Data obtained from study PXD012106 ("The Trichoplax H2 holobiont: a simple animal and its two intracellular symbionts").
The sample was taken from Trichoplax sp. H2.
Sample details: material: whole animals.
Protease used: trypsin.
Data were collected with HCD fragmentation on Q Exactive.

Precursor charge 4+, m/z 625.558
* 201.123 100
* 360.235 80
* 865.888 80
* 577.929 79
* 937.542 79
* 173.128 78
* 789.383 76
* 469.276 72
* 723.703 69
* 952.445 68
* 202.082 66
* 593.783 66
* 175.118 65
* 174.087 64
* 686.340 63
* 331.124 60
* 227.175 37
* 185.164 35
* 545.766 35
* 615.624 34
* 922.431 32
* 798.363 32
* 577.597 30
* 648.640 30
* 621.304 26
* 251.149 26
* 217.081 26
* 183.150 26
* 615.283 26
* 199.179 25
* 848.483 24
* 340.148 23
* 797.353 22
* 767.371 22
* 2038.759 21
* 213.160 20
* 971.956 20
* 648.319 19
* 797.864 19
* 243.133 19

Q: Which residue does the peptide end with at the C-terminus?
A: The residue is arginine (R).

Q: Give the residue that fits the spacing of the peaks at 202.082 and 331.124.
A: The gap equals 129.042 and corresponds to glutamate (E), which has a residue mass of 129.043.

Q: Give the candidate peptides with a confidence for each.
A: NSELLVIHFEMPHYGQEDGKR
How sure: very strong, 99%

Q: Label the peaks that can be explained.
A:
175.118  y1
360.235  y3
789.383  y7
952.445  y8
593.783  y10^2+
797.353  y13^2+
865.888  y14^2+
577.597  y14^3+
922.431  y15^2+
615.283  y15^3+
971.956  y16^2+
723.703  y18^3+
202.082  b2
331.124  b3
174.087  a2
621.304  parent-17^4+
185.164  internal LV-28
199.179  internal LL-28
213.160  internal LV
217.081  internal SE
227.175  internal LL
243.133  internal EL
251.149  internal IH

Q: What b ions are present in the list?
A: b2 and b3.

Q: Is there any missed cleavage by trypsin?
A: 1: after K20.